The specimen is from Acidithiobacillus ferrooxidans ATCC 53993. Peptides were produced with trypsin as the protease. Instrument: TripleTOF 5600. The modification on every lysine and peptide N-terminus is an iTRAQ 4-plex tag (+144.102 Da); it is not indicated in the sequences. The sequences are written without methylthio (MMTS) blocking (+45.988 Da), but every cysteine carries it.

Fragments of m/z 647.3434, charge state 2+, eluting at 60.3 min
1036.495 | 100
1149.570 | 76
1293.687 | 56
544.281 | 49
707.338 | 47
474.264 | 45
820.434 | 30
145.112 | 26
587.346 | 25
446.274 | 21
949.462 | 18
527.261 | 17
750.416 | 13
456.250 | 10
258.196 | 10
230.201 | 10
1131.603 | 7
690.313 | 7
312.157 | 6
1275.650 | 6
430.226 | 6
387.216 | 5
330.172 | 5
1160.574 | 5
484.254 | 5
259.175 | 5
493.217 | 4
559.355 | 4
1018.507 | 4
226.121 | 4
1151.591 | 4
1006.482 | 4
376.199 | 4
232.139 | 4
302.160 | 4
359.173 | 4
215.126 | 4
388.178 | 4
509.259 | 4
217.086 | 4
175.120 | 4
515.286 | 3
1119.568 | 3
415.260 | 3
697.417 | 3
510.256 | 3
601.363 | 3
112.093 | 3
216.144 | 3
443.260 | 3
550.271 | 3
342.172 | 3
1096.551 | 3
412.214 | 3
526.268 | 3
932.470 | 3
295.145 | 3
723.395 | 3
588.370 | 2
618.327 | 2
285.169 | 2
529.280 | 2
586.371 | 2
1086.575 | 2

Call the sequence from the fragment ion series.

Precursor record: m/z 647.3434 | charge 2+ | neutral mass 1292.672 Da.

Beginning at water plus a proton (19.018), read the y ions from the C-terminus:
y1 175.120: +156.102 = R
y2 232.139: +57.019 = G
y4 376.199: +144.060 = a gap that may be G + S (this step gives no order)
y6 544.281: +168.082 = a gap that may be A + P (this step gives no order)
y7 707.338: +163.057 = Y
y8 820.434: +113.096 = L/I
y9 949.462: +129.028 = E
y10 1036.495: +87.033 = S
MH+ minus the last y ion: 257.18 = L/I with the terminal +144.10

The b ladder begins at 1.007 (a proton) and is read from the N-terminus:
b1 258.196: +257.189 = L/I with the terminal +144.10
b3 474.264: +216.068 = a gap that may be D + T, or E + S (this step gives no order)
b4 587.346: +113.082 = L/I
b5 750.416: +163.070 = Y
b? 1119.568: +369.152 = a gap, not read here
MH+ - H2O - last b ion: 156.10 = R

Together the steps give LSELY<gap 168.082><gap 144.060>GR, with each open stretch written as its mass. I and L are not distinguished.

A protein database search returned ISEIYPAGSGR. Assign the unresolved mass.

PA accounts for the 168.082 gap (calc. 168.090).
GS accounts for the 144.060 gap (calc. 144.053).
Whole peptide: calculated 1292.685 Da, measured 1292.672.

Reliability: 99%
Labelled peaks:
175.120,y1
230.201,a1
232.139,y2
258.196,b1
359.173,y4-NH3
376.199,y4
446.274,a3
456.250,b3-H2O
474.264,b3
526.268,y6-H2O
527.261,y6-NH3
544.281,y6
559.355,a4
587.346,b4
690.313,y7-NH3
707.338,y7
750.416,b5
820.434,y8
949.462,y9
1018.507,y10-H2O
1036.495,y10
1119.568,b10
1293.687,precursor